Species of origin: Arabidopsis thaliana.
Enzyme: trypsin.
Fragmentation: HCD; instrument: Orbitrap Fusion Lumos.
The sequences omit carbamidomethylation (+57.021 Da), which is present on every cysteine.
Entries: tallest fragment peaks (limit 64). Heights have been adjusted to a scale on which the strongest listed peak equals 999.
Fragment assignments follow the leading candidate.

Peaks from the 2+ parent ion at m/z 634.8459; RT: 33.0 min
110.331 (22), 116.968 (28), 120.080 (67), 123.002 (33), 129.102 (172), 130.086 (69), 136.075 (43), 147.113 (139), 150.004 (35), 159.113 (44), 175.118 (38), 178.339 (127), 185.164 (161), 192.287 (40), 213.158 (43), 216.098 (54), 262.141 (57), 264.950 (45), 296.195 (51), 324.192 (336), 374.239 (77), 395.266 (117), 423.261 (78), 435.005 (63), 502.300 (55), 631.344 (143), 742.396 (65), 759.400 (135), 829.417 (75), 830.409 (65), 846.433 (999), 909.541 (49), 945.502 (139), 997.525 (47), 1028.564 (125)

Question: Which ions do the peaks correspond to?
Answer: y7 846.433, b3 324.192, y1-H2O 129.102, int VL-CO 185.164, y5 631.344, y1 147.113, y8 945.502, y6 759.400, a4 395.266, b4 423.261, y3 374.239, y1-NH3 130.086, y4 502.300, int SQ 216.098, a3 296.195, int VL 213.158

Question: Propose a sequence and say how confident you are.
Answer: (pyro)-QVLVSQEQNIK
P(correct): 99%